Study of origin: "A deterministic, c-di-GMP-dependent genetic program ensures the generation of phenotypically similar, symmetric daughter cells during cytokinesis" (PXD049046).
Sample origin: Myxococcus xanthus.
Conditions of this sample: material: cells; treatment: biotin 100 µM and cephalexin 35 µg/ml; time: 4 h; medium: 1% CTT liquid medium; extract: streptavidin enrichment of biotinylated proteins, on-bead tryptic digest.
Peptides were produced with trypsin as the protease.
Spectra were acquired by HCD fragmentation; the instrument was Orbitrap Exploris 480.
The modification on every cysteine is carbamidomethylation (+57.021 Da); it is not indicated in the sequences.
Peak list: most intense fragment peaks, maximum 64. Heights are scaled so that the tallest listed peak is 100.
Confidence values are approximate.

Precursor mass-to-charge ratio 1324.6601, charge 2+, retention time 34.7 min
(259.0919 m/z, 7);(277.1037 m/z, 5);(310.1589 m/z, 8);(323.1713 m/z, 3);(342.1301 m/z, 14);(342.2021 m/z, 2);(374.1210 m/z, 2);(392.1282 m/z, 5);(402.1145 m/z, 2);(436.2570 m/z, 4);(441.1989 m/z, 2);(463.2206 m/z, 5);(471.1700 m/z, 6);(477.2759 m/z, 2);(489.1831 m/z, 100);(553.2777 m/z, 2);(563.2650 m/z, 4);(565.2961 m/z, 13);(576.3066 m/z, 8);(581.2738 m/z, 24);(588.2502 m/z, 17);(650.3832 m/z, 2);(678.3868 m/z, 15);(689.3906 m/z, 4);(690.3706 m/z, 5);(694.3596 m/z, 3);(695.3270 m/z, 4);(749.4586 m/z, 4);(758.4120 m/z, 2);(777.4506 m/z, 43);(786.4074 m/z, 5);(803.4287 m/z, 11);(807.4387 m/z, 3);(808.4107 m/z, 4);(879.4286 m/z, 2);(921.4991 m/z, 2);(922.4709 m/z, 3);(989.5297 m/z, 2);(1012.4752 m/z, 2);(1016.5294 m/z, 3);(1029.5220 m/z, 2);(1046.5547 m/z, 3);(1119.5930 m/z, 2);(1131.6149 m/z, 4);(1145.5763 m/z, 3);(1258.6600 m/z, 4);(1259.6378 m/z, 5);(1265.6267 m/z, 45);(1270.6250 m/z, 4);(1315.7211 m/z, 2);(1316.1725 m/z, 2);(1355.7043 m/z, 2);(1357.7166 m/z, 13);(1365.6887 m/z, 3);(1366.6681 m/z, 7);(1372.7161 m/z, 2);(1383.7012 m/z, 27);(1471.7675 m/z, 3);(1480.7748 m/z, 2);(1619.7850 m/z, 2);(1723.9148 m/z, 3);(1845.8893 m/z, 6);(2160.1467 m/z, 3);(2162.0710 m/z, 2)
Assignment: IIDYALNPEK(bio)PPQIEIVPDEE - fairly high
Elemental formula: C120H186N26O39S
Matched intensity: 70%
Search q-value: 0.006
Observed mass: 2647.306 Da
Termini: one end was not made by the enzyme
Residues whose order the peaks leave open: I1-D3, Y4-A5, P8-E9, P11-I16
Annotation:
y2 277.1037
y3 392.1282
y4 489.1831
y5 588.2502
y11 1265.6267
y12 1619.7850
y14 1845.8893
b3 342.2021
b5 576.3066
b6 689.3906
b7 803.4287
b9 1029.5220
b10 1383.7012
b17 2160.1467
y2-H2O 259.0919
y3-H2O 374.1210
y4-H2O 471.1700
b7-NH3 786.4074
b10-H2O 1365.6887
b10-NH3 1366.6681
a10 1355.7043
internal PPQ 323.1713
internal PDE 342.1301
internal PPQI 436.2570
internal VPDE 441.1989
internal IDYA 463.2206
internal PEK(bio)-H2O 563.2650
internal PPQIE 565.2961
internal PEK(bio) 581.2738
internal PPQIEI 678.3868